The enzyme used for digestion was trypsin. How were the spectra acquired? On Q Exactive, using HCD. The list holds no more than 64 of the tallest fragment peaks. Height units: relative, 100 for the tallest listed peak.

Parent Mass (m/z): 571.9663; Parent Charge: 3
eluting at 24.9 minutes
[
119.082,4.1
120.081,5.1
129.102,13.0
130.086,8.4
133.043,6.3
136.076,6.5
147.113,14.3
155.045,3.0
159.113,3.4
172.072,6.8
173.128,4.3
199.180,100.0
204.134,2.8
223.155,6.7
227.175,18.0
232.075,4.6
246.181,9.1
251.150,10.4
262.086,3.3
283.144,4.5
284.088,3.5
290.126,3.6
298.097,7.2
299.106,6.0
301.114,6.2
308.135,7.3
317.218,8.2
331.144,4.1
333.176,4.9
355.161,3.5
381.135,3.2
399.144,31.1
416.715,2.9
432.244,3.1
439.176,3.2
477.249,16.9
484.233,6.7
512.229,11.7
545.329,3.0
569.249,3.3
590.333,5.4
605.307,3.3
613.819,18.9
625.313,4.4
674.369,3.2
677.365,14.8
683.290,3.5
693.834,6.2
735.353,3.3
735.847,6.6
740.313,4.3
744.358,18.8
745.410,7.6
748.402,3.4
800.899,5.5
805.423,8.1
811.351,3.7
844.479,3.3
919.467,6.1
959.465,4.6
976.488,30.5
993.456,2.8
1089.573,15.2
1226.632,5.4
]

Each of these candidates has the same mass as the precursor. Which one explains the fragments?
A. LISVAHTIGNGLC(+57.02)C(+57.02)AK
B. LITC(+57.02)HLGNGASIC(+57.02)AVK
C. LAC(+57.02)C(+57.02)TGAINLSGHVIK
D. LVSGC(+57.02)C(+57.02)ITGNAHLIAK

Candidate B.

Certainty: 99%
Peak assignments: y1-H2O (129.102), y1-NH3 (130.086), immonium C(cam) (133.043), y1 (147.113), y3++ (159.113), GN internal (172.072), a2 (199.180), HL-CO internal (223.155), b2 (227.175), C(+57.02)A internal (232.075), y2 (246.181), HL internal (251.150), TC(+57.02) internal (262.086), C(+57.02)H internal (298.097), y3 (317.218), C(+57.02)AV internal (331.144), TC(+57.02)H-H2O internal (381.135), TC(+57.02)H internal (399.144), y4 (477.249), ITC(+57.02)H internal (512.229), y5 (590.333), y12-NH3++ (605.307), y12++ (613.819), b5 (625.313), y6 (677.365), y13++ (693.834), y14-H2O++ (735.353), y14-NH3++ (735.847), y14++ (744.358), y7 (748.402), y15++ (800.899), y8 (805.423), y9 (919.467), y10-NH3 (959.465), y10 (976.488), y11 (1089.573), y12 (1226.632)